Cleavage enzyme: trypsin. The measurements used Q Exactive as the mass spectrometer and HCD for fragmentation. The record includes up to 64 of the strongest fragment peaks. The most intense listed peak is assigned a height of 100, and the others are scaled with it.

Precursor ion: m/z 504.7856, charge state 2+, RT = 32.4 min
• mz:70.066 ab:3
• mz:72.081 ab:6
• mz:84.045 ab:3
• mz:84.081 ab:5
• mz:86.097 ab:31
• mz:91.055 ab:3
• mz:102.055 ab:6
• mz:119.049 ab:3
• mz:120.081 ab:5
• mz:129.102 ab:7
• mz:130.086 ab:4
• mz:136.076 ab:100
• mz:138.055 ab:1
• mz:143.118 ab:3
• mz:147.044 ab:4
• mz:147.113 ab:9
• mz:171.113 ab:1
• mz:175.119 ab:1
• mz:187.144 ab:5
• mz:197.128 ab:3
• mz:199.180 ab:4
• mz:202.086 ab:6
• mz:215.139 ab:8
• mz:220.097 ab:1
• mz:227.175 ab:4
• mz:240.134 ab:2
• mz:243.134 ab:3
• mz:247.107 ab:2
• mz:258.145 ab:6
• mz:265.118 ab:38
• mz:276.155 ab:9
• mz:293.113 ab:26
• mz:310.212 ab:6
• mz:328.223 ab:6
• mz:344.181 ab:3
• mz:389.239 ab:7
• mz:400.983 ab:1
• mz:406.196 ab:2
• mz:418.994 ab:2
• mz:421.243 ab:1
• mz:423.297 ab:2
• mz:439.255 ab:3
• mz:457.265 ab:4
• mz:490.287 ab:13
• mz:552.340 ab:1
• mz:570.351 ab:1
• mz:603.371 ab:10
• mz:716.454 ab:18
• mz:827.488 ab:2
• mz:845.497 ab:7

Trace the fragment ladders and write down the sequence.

The precursor is at m/z 504.7856, its charge is 2+, and its neutral mass is 1007.557 Da.

y ions in order from the C-terminus, measured from water plus a proton (19.018):
y1 147.113: +128.095 = K
y2 276.155: +129.042 = E
y3 389.239: +113.084 = L/I
y4 490.287: +101.048 = T
y5 603.371: +113.084 = L/I
y6 716.454: +113.083 = L/I
y7 845.497: +129.043 = E
From: last y ion; to: whole peptide (MH+); difference: 163.07 = Y

Stepping through the b ions from the N-terminus, beginning from a proton (1.007):
b2 293.113: +292.106 = tentatively E + Y, order unknown
b3 406.196: +113.083 = L/I

The sequence assigned to this spectrum is YEIITLEK, and its computed mass is 1007.554 Da. The steps do not tell L from I, so the letters chosen there are not shown by the ladders.

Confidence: confident, 99%
Peak labels:
imm(Y): 136.076
a2: 265.118
imm(L/I): 86.097
b2: 293.113
y6: 716.454
y4: 490.287
y5: 603.371
y2: 276.155
y1: 147.113
int(IT): 215.139
y1-H2O: 129.102
y3: 389.239
y7: 845.497
imm(E): 102.055
y2-H2O: 258.145
int(IIT-H2O): 310.212
int(IIT): 328.223
imm(K-NH3): 84.081
int(IT-CO): 187.144
int(II-CO): 199.180
int(II): 227.175
y1-NH3: 130.086
int(EIIT): 457.265
int(EI): 243.134
int(TLE): 344.181
imm(E-H2O): 84.045
int(IT-H2O): 197.128
y7-H2O: 827.488
b3: 406.196